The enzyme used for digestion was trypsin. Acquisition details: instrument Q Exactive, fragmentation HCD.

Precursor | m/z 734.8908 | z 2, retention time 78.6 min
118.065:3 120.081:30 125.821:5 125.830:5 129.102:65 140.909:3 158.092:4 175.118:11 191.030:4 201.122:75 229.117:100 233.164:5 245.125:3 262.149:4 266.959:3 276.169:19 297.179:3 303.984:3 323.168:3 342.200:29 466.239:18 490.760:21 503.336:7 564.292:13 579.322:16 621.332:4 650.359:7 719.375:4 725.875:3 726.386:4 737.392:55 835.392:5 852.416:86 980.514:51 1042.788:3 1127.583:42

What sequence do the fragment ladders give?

Precursor at m/z 734.8908 and 2+, hence neutral mass 1467.767 Da.

Stepping through the y ions from the C-terminus, beginning from water plus a proton (19.018):
y1 175.118: +156.100 = R
y2 262.149: +87.031 = S
y4 466.239: +204.090 = a gap that could be F + G
y5 579.322: +113.083 = L/I
y6 650.359: +71.037 = A
y7 737.392: +87.033 = S
y8 852.416: +115.024 = D
y9 980.514: +128.098 = K
y10 1127.583: +147.069 = F
From the final y ion to the full peptide (MH+): 341.19 = a gap of unknown composition

b-ion series, N-terminus onward, starting at 1.007 (a proton):
b2 229.117: +228.110 = a gap that could be D + L/I, or E + V, or M + P
b3 342.200: +113.083 = L/I

Putting the steps together: [228.110]LFKDSAL[204.090]SR. This is not a full sequence. I and L are not distinguished.

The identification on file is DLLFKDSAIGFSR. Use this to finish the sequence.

DL accounts for the 228.110 gap (calc. 228.111).
GF accounts for the 204.090 gap (calc. 204.090).
Peptide mass: 1467.772 Da (calculated).

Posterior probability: 0.99
What each peak is:
b2	229.117
y8	852.416
a2	201.122
y7	737.392
y9	980.514
y10	1127.583
Imm-F	120.081
b3	342.200
y9^2	490.760
internal FK	276.169
y4	466.239
y5	579.322
y10^2	564.292
y1	175.118
y6	650.359
y8-17	835.392
y1-17	158.092
y2	262.149
y7-18	719.375
y2-17	245.125